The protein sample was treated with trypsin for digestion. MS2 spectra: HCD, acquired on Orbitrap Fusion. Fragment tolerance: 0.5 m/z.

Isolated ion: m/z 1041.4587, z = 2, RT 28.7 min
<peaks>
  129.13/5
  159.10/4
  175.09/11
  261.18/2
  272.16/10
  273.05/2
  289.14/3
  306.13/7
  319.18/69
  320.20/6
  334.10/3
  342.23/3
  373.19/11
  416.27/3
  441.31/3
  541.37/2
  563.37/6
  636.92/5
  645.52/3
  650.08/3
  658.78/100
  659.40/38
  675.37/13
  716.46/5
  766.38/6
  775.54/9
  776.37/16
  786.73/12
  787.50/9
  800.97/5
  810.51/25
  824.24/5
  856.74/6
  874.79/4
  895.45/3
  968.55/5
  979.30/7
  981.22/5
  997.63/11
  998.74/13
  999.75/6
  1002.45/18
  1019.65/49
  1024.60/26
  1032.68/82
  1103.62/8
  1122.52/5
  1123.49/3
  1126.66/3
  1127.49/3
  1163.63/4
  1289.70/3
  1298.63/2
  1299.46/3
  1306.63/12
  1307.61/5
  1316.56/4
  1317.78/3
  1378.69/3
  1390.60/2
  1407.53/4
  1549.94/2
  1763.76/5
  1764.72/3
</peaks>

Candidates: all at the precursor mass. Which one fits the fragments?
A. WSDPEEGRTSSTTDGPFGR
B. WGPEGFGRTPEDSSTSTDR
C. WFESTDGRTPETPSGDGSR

Choice C (WFESTDGRTPETPSGDGSR).

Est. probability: 99%
Peak identities:
- y_1, 175.09
- a_2, 306.13
- y_3, 319.18
- b_2, 334.10
- y_4-18, 416.27
- y_13^2+, 658.78
- y_7, 675.37
- y_14^2+, 716.46
- b_6, 766.38
- y_8, 776.37
- y_16^2+, 810.51
- b_8, 979.30
- y_10, 1002.45
- precursor-18^2+, 1032.68
- y_11, 1103.62
- b_11-17, 1289.70
- y_13-18, 1298.63
- b_11, 1306.63
- b_11 iso1, 1307.61
- y_13, 1316.56
- b_12-17, 1390.60
- b_12, 1407.53
- b_16, 1763.76
- b_16 iso1, 1764.72